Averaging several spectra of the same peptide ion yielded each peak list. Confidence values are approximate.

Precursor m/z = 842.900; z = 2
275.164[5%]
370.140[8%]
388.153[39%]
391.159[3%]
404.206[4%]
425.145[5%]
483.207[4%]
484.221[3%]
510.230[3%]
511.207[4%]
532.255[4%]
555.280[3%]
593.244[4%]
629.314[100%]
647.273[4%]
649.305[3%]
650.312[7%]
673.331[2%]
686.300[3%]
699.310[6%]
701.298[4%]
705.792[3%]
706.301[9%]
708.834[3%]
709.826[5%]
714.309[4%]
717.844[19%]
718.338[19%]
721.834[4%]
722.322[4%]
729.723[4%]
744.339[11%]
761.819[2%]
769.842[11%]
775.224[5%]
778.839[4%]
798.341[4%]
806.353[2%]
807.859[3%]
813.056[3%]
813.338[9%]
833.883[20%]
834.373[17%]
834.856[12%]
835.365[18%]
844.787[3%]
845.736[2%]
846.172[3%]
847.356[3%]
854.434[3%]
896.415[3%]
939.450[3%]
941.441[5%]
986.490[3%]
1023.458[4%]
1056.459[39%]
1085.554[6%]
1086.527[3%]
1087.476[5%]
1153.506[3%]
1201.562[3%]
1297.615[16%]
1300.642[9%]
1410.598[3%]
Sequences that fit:
  SYHPDVNKDPGAEQK (confidence 0.99)
Formula: C72H109N21O26; Residues the ladder does not order: S1-Y2, P4-D5, G11-A12
Peak assignments:
y2	275.164
b3-H2O	370.140
b3	388.153
y3	404.206
int(PGAEQ)	483.207
y5	532.255
y6	629.314
y12²⁺	649.305
b6	699.310
b13²⁺	705.792
y13-H2O²⁺	708.834
y13²⁺	717.844
y13²⁺+i	718.338
y7	744.339
b14²⁺	769.842
b7	813.338
precursor-H2O²⁺	833.883
precursor-NH3²⁺	834.373
y8-H2O	854.434
b8	941.441
y9	986.490
b9	1056.459
y10	1085.554
b10	1153.506
y12	1297.615
b13	1410.598

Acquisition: The biological material was derived from Zea mays. Precursors were fragmented using CID.